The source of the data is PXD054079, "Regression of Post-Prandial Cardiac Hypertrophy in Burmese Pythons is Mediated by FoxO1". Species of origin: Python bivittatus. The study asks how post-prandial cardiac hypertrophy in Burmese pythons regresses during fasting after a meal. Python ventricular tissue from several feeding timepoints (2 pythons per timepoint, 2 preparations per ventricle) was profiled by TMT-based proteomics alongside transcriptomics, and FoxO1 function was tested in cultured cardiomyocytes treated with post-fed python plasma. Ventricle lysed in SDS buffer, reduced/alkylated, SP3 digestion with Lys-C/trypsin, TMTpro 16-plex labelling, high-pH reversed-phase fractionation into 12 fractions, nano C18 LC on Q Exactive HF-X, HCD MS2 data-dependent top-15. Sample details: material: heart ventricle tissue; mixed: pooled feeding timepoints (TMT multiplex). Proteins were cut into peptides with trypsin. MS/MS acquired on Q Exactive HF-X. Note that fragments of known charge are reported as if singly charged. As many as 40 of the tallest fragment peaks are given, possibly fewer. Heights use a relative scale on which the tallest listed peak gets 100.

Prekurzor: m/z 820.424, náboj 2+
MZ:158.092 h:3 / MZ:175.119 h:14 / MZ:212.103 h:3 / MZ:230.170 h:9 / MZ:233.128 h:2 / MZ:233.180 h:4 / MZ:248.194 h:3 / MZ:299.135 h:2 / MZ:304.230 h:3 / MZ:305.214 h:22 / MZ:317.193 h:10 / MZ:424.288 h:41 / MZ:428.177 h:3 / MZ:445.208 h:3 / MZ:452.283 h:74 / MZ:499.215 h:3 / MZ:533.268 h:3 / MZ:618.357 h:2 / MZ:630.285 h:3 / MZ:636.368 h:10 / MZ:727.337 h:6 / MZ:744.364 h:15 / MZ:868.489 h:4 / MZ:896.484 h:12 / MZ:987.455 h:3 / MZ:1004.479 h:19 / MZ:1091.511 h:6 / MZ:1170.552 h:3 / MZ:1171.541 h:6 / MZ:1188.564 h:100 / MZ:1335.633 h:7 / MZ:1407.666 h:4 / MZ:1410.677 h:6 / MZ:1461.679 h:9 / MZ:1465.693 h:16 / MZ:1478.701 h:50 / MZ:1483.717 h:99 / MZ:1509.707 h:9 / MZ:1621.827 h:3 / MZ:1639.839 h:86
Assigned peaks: 175.12: y1 +R; 317.19: y3 +AA; 533.27: y5 +SE; 744.36: y7 +PN; 1004.48: y9 +PY; 1091.51: y10 +S; 1188.56: y11 +P; 452.28: b1 +[+304.2071]-F; 636.37: b3 +PS; 896.48: b5 +PY; 158.09: y1-NH3; 630.29: y6-NH3; 727.34: y7-NH3; 445.21: y8-H2O^2; 987.46: y9-NH3; 1170.55: y11-H2O; 1171.54: y11-NH3; 618.36: b3-H2O; 424.29: a1; 868.49: a5; 1639.84: parent; 212.10: internal-PN; 299.14: internal-PNS; 428.18: internal-PNSE; 499.22: internal-PNSEA; 305.21: cleaved tag
Match: [+304.2071]-FPSPYPNSEAAR (firm)
Modifications: a TMTpro tag on the N-terminus | Chemical formula: C68[13C]7H111N17[15N]2O22 | Monoisotopic mass: 1638.8327 Da | Explained intensity: 67% | Cleavages seen: 7 of 11 | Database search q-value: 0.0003 | From protein: Cytochrome c1, heme protein, mitochondrial (LOC103063702, A0A9F5JCQ7) | Order not fixed by the main ion series: P4-Y5, P6-N7, S8-E9